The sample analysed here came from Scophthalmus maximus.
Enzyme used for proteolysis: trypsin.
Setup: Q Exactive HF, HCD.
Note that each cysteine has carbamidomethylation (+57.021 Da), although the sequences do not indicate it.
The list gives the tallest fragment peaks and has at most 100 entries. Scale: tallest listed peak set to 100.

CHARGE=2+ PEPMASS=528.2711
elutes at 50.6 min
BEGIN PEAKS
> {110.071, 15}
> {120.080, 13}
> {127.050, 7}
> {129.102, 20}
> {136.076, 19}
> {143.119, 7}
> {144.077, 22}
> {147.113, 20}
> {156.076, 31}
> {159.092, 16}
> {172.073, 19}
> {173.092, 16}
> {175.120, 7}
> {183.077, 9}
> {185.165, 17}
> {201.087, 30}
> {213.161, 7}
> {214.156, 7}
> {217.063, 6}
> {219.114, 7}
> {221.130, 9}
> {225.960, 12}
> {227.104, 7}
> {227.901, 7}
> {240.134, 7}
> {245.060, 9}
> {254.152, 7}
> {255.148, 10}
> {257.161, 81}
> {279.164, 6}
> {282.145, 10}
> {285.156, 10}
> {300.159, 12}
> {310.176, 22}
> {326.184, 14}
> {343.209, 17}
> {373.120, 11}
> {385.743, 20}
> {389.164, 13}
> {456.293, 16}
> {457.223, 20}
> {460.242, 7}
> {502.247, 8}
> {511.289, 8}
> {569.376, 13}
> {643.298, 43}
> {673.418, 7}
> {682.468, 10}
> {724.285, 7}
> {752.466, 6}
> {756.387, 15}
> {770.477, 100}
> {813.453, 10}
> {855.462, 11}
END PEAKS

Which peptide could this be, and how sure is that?
1. EAVIWMAVH [99%]

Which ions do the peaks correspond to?
110.071 immonium H, 156.076 y1, 159.092 immonium W, 173.092 a2, 183.077 b2-H2O, 201.087 b2, 255.148 y2, 282.145 b3-H2O, 300.159 b3, 326.184 y3, 389.164 internal WMA, 457.223 y4, 502.247 internal IWMA, 643.298 y5, 756.387 y6, 855.462 y7